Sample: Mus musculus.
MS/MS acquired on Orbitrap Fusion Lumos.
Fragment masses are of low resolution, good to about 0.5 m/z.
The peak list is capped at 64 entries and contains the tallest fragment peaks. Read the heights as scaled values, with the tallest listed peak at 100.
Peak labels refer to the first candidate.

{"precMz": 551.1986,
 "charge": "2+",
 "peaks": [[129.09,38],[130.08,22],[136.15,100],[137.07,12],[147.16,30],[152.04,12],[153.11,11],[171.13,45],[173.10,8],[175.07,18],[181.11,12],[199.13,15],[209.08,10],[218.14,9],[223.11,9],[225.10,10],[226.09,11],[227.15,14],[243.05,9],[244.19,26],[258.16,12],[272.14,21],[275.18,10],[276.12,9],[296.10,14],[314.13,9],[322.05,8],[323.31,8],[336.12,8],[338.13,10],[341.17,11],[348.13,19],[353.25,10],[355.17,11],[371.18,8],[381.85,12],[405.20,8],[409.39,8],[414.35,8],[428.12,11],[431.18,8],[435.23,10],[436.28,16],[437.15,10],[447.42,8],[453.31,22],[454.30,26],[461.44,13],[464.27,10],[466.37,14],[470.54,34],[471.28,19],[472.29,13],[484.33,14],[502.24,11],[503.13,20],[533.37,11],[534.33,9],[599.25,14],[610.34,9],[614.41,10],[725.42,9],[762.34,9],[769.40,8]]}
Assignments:
- y1-H2O+, 129.09
- y4+, 470.54
- y1+, 147.16
- y2+, 244.19
- b3-H3PO4+, 296.10
- b2-H3PO4+, 181.11
- y2-H2O+, 226.09
- parent-H3PO4++, 502.24
- y7-H3PO4+, 725.42
- y6-H3PO4+, 610.34
Candidate: T(ph)PDAS(ph)PEPK
Confidence: secure
Mass error: -0.2 ppm
Explained intensity: 20%
Bonds covered: 3 of 8
Source protein: 26S proteasome non-ATPase regulatory subunit 1 (Psmd1, Q3TXS7)